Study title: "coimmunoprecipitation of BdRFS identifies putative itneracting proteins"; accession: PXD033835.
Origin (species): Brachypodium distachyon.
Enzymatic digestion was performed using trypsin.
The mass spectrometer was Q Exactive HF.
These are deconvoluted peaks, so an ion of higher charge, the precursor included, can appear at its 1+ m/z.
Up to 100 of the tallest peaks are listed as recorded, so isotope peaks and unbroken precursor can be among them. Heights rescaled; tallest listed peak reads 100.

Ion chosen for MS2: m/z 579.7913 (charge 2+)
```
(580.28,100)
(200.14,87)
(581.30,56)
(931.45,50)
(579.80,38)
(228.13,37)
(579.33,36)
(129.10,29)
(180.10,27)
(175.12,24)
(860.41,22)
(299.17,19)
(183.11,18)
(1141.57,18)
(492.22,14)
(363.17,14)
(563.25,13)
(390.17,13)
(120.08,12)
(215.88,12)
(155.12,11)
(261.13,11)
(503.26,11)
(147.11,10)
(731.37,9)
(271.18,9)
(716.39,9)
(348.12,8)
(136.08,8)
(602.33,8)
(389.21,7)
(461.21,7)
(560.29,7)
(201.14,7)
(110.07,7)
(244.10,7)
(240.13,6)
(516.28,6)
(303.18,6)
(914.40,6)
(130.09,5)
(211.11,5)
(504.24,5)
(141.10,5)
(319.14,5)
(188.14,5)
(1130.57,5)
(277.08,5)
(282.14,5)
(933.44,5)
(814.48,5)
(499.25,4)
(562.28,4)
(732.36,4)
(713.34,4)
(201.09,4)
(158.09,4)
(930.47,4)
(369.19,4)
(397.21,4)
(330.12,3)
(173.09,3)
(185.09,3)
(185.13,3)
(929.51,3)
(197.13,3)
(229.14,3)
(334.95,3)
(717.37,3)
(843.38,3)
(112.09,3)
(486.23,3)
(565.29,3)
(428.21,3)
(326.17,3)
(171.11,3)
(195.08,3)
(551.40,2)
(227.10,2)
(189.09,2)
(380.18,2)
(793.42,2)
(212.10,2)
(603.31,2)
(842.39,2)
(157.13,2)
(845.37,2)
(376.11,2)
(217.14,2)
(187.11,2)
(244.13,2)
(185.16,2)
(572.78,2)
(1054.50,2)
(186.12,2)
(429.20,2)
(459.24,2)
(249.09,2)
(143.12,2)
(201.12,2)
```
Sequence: NLAEEVNNQK, probability 99%
Modified residues: none
Chemical formula: C47H79N15O19
Calculated monoisotopic mass: 1157.5677 Da
Error: +0.3 ppm
Bond coverage: 7 of 9
From protein: Cell division cycle 5-like protein (LOC100830760, I1IIB3)
Protein positions: 769-778
Species: Brachypodium distachyon
Order not fixed by the main ion series: N1-L2, N8-Q9
Fragment assignments:
129.10 → y(1)-H2O
130.09 → y(1)-NH3
147.11 → y(1)
200.14 → a(2)
201.14 → a(2)+i
211.11 → b(2)-NH3
228.13 → b(2)
229.14 → b(2)+i
271.18 → a(3)
282.14 → b(3)-NH3
299.17 → b(3)
389.21 → y(3)
428.21 → b(4)
486.23 → y(4)-NH3
503.26 → y(4)
602.33 → y(5)
731.37 → y(6)
842.39 → y(7)-H2O
843.38 → y(7)-NH3
860.41 → y(7)
931.45 → y(8)